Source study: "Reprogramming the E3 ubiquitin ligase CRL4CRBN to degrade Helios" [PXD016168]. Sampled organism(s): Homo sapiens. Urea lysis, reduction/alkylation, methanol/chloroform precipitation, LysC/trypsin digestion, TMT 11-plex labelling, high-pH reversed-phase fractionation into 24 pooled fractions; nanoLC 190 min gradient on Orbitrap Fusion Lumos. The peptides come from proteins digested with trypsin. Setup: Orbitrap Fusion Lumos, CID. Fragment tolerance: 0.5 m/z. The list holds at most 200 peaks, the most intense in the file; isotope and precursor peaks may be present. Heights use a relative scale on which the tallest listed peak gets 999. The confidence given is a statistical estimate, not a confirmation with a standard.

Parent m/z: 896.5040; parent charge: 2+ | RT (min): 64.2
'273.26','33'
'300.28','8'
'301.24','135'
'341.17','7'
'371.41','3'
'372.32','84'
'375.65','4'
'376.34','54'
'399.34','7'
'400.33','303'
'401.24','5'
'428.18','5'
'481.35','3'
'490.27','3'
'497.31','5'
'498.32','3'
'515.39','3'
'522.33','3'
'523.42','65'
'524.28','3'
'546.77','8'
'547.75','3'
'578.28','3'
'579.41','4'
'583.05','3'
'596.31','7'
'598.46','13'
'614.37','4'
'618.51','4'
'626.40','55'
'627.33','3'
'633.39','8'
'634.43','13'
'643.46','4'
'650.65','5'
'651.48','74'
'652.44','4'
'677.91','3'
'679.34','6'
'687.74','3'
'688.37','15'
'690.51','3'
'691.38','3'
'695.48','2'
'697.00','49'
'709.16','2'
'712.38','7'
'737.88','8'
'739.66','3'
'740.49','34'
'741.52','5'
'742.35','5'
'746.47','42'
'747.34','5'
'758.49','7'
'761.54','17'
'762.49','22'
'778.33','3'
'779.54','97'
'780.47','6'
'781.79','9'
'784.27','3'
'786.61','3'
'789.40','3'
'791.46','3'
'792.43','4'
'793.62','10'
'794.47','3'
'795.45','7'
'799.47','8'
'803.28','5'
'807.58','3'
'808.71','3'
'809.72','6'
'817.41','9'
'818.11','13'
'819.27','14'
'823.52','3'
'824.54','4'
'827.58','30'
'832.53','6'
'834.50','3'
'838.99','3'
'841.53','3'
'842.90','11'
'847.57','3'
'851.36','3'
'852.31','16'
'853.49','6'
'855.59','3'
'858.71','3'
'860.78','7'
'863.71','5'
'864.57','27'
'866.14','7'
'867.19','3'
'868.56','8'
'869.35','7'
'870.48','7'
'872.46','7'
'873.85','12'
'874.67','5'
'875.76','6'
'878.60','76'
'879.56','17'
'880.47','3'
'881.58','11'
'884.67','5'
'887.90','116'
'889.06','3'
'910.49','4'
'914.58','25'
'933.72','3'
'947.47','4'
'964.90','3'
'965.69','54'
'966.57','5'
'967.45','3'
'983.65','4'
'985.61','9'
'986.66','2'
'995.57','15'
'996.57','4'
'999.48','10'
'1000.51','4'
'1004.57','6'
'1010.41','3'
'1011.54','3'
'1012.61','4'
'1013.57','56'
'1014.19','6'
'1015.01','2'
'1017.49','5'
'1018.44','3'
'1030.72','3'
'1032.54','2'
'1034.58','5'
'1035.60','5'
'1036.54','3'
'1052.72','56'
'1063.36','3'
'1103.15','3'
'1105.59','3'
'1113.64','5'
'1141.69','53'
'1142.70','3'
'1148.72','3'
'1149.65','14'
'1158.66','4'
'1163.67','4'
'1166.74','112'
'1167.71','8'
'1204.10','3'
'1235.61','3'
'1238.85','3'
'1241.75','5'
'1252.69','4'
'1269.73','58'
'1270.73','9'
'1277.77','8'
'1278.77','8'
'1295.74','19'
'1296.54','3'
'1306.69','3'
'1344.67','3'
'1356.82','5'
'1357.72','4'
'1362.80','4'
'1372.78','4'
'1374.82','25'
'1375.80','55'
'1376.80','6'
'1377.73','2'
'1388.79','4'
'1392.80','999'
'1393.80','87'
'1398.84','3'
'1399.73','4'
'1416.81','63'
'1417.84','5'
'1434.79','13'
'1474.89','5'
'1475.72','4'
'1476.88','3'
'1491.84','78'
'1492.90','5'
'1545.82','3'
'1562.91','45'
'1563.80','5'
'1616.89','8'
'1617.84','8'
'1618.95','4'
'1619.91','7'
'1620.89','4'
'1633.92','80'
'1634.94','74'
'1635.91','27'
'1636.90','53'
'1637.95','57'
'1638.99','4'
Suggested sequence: [+229.1629]-AVPENSSVQQFK[+229.1629] (secure, 99%)
Formula: C74[13C]8H132N18[15N]2O24
Calculated mass: 1790.9932 Da
Mass error: +0.1 ppm
Matched intensity: 73%
Precursor neutral mass: 1790.993 Da
Peak identities: 1392.80 -> y10, 400.33 -> b2, 301.24 -> b1, 887.90 -> precursor-H2O^2+, 1166.74 -> y8, 779.54 -> y4, 1393.80 -> y10 13C, 372.32 -> a2, 1491.84 -> y11, 878.60 -> y5, 651.48 -> y3, 523.42 -> y2, 1416.81 -> b11, 1269.73 -> b10, 1052.72 -> y7, 1013.57 -> b8, 626.40 -> b4, 1375.80 -> y10-NH3, 376.34 -> y1, 965.69 -> y6, 1141.69 -> b9, 697.00 -> y10^2+, 746.47 -> y11^2+, 740.49 -> b5, 273.26 -> a1, 827.58 -> b6, 1374.82 -> y10-H2O, 914.58 -> b7, 762.49 -> y4-NH3, 879.56 -> y5 13C, 1270.73 -> b10 13C, 1167.71 -> y8 13C, 1376.80 -> y10-NH3 13C, 780.47 -> y4 13C, 1492.90 -> y11 13C, 401.24 -> b2 13C, 1417.84 -> b11 13C, 741.52 -> b5 13C, 966.57 -> y6 13C, 652.44 -> y3 13C, 1142.70 -> b9 13C, 627.33 -> b4 13C, 524.28 -> y2 13C